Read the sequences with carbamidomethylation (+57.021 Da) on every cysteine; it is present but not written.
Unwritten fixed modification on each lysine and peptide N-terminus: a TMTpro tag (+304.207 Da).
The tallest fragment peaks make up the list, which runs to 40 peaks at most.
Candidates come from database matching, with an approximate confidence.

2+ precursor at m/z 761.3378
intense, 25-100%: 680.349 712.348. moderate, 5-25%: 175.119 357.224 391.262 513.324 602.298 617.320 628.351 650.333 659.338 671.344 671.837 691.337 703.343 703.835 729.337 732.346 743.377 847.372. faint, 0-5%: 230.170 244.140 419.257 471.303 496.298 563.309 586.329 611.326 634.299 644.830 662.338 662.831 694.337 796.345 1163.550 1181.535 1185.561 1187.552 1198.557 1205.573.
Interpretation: NM[Oxidation]DDDRLS[Phospho]R (99%)
Formula: C50[13C]7H98N17[15N]2O25PS | Monoisotopic mass: 1520.6615 Da | Backbone bonds with an ion: 3 of 8 | Organism: Homo sapiens
Peak assignments: {"712.35": "precursor-H3PO4++", "729.34": "precursor-CH4SO++", "628.35": "y5-H3PO4+", "732.35": "b4-CH4SO+", "513.32": "y4-H3PO4+", "175.12": "y1+", "391.26": "a1+", "743.38": "y6-H3PO4+", "617.32": "b3-CH4SO+", "847.37": "b5-CH4SO+", "357.22": "y3-H3PO4+", "419.26": "b1+", "244.14": "y2-H3PO4+", "796.35": "b4+", "1163.55": "b7-NH3+"}

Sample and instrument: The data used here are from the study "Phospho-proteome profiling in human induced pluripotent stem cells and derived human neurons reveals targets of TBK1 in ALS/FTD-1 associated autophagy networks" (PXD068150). The sample originates from Homo sapiens. The sample: method: TMTpro 18-plex, Orbitrap HCD MS2. The sample was digested using trypsin. MS/MS fragmentation: HCD.